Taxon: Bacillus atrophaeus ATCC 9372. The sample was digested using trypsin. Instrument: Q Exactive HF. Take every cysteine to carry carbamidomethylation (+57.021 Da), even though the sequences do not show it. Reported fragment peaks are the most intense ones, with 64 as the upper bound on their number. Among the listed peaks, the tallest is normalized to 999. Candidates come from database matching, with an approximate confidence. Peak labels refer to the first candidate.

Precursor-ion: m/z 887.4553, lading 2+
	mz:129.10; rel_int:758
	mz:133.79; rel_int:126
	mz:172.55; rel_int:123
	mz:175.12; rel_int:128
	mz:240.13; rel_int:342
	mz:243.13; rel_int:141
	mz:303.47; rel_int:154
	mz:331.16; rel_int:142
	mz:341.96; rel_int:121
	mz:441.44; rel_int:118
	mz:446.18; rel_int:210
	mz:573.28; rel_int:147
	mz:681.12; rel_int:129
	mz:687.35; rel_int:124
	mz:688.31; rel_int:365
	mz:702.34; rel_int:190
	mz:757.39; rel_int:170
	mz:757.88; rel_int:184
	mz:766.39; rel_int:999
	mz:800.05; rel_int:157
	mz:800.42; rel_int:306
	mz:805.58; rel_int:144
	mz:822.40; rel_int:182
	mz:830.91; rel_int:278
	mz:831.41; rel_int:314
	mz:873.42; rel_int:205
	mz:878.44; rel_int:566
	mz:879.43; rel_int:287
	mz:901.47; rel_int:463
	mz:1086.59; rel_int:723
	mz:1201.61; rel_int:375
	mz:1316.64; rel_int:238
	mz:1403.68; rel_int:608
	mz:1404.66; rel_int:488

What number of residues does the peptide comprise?
15 residues.

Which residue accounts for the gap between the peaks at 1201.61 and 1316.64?
The gap equals 115.03 and corresponds to aspartate (D), which has a residue mass of 115.03.

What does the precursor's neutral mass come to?
That works out to 1772.896 Da: (m/z − 1.00728) × 2.

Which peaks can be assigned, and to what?
175.12 (y1); 800.42 (y6); 901.47 (y7); 1086.59 (y9); 1201.61 (y10); 1316.64 (y11); 1403.68 (y12); 702.34 (y12²⁺); 766.39 (y13²⁺); 830.91 (y14²⁺); 243.13 (b2); 573.28 (b5); 688.31 (b6); 873.42 (b8); 757.39 (y13-H2O²⁺); 757.88 (y13-NH3²⁺); 822.40 (y14-NH3²⁺); 878.44 (parent-H2O²⁺); 331.16 (int(KSD)); 446.18 (int(KSDD)); 831.41 (y14²⁺ 13C)

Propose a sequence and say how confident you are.
IEKSDDGKTYTFTIR
Confidence: 0.99
Alternatives: none

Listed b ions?
b2, b5, b6 and b8.

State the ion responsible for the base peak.
m/z 766.39 represents y13²⁺, namely the last 13 residues (KSDDGKTYTFTIR), charge 2+.

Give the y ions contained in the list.
y1, y6, y7, y9, y10, y11, y12, y13 and y14.

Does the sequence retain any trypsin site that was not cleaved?
The peptide has 2, after K3 and K8.